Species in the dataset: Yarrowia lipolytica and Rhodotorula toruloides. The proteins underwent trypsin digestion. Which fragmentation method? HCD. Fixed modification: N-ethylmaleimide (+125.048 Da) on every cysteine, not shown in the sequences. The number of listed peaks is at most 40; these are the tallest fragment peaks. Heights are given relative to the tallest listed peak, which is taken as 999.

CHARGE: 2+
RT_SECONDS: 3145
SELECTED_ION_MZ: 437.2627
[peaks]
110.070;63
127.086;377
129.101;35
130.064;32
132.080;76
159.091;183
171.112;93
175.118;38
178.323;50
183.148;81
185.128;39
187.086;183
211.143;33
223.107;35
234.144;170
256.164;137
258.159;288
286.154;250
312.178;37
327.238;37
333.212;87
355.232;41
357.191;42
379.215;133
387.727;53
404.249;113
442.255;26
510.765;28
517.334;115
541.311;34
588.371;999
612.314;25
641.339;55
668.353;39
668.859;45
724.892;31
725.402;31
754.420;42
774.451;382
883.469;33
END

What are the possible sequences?
VWALAVSK (near certain)

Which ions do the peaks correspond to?
234.144 is y2+ +SK | 333.212 is y3+ +V | 404.249 is y4+ +A | 517.334 is y5+ +L | 588.371 is y6+ +A | 774.451 is y7+ +W | 387.727 is y7++ | 286.154 is b2+ +VW | 357.191 is b3+ +A | 541.311 is b5+ +LA | 129.101 is y1-H2O+ | 379.215 is y7-NH3++ | 258.159 is a2+ | 171.112 is internal AV | 185.128 is internal AL | 256.164 is internal ALA | 355.232 is internal ALAV | 159.091 is Imm-W

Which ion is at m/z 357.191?
You are looking at b3+ at m/z 357.191, which corresponds to the first 3 residues (VWA), charge 1+.

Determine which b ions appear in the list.
b2, b3 and b5.